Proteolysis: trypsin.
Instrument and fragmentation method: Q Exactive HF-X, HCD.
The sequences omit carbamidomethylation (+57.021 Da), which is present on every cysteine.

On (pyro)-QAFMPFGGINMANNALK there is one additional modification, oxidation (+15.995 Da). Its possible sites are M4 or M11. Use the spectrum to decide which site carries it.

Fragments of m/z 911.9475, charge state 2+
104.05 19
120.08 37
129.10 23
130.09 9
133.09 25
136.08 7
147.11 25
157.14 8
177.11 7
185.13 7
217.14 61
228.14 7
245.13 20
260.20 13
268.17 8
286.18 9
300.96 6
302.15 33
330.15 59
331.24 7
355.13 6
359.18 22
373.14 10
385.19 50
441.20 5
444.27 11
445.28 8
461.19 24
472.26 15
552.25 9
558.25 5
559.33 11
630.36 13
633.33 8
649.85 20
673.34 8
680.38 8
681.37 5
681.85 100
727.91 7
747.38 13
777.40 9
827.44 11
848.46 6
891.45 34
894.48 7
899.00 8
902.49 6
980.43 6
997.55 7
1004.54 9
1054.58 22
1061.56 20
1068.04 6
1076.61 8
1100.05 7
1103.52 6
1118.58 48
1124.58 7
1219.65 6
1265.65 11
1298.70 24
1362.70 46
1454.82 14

The peptide is (pyro)-QAFMPFGGINM(ox)ANNALK, with the modification on M11. Supporting ion data: y13^2 at 681.85, y11 at 1118.58 and y13 at 1362.70. Fit: M11, not M4.

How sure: very high, 99%
Fragment assignments: y1 147.11, y2 260.20, y3 331.24, y4 445.28, y5 559.33, y6 630.36, y7 777.40, y8 891.45, y9 1004.54, y10 1061.56, y11 1118.58, y12 1265.65, y12^2 633.33, y13 1362.70, y13^2 681.85, y14^2 747.38, b3 330.15, b4 461.19, b5 558.25, y1-H2O 129.10, y1-NH3 130.09, y8-CH4SO 827.44, y11-CH4SO 1054.58, y13-CH4SO 1298.70, y13-CH4SO^2 649.85, y13-NH3^2 673.34, a3 302.15, internal AL-CO 157.14, internal AL 185.13, internal PF-CO 217.14, internal IN 228.14, internal PF 245.13, internal PFGG 359.18, internal PFGGI 472.26, immonium M 104.05, immonium F 120.08